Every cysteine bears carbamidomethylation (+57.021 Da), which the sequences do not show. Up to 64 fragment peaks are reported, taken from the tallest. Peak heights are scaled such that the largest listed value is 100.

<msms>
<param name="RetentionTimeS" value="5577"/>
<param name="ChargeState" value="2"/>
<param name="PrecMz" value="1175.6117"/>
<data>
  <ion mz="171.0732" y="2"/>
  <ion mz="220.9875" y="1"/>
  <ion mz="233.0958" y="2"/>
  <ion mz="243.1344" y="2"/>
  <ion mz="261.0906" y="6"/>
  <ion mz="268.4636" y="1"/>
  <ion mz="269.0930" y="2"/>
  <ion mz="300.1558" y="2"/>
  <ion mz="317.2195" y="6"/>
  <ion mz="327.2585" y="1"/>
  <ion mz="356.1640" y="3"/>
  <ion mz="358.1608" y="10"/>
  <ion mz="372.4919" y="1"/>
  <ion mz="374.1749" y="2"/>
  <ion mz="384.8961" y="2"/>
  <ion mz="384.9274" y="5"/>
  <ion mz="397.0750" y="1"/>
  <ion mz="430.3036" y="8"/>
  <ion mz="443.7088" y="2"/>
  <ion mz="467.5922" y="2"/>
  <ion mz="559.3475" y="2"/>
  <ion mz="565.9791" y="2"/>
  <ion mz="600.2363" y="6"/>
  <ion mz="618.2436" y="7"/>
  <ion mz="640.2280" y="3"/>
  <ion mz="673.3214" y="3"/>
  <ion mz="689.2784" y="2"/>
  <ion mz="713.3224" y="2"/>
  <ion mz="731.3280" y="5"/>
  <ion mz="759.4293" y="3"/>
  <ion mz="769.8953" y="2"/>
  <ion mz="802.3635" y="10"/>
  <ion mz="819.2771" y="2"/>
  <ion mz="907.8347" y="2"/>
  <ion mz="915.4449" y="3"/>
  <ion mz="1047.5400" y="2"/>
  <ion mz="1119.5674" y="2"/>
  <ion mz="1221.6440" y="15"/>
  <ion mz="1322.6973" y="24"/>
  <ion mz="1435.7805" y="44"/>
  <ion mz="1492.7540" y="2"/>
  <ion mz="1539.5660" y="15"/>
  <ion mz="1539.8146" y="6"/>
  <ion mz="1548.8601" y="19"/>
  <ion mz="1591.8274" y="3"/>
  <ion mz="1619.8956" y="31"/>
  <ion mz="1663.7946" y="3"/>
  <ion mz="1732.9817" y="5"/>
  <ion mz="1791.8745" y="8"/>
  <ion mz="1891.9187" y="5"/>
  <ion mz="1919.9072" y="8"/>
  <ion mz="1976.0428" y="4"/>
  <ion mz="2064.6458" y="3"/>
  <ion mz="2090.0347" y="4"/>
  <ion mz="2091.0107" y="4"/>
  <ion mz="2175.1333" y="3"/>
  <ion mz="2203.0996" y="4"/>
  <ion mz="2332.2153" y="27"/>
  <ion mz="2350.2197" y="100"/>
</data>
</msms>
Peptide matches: no confident match
Neutral mass: 2349.209 Da

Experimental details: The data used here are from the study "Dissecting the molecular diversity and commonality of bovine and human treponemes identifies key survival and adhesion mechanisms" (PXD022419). Sample details: organism: Treponema phagedenis; material: cell pellet. Proteolysis was carried out with trypsin. The instrument was Q Exactive.